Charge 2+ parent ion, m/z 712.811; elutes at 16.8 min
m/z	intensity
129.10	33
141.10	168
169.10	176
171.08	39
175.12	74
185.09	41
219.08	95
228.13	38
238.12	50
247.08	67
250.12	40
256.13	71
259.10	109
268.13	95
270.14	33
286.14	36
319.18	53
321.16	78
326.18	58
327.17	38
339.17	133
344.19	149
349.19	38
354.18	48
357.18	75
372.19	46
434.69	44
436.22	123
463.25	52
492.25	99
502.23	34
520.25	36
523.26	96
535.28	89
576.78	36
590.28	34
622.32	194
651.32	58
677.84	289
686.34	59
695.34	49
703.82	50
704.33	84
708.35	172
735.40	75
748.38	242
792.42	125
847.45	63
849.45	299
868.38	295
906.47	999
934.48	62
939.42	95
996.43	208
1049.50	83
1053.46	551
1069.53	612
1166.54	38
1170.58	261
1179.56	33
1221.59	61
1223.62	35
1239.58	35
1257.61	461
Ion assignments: 175.12 is y1, 463.25 is y3, 748.38 is y6, 847.45 is y7, 934.48 is y8, 1049.50 is y9, 247.08 is b2, 219.08 is a2
Hits: {"DMEDSVGLDC(cam)KR": "strong, 90%"}
Modifications: carbamidomethylation on C10 | From protein: Vang-like protein 1 (VANGL1, Q8TAA9) | Location: 98-109 | Order not shown by the fragments: D1-M2, G7-D9, C10-K11
Looks chimeric with: APSTYGGGLSVSSSR/2 at m/z 713.35, with 169.10 is b2, 256.13 is b3, 349.19 is y3, 357.18 is b4, 436.22 is y4, 520.25 is b5, 622.32 is y6, 735.40 is y7, 792.42 is y8, 849.45 is y9, 906.47 is y10, 1069.53 is y11, 1170.58 is y12, 1257.61 is y13

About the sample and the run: The sample comes from Homo sapiens. The protein sample was treated with trypsin for digestion. The instrument used was Orbitrap Fusion Lumos.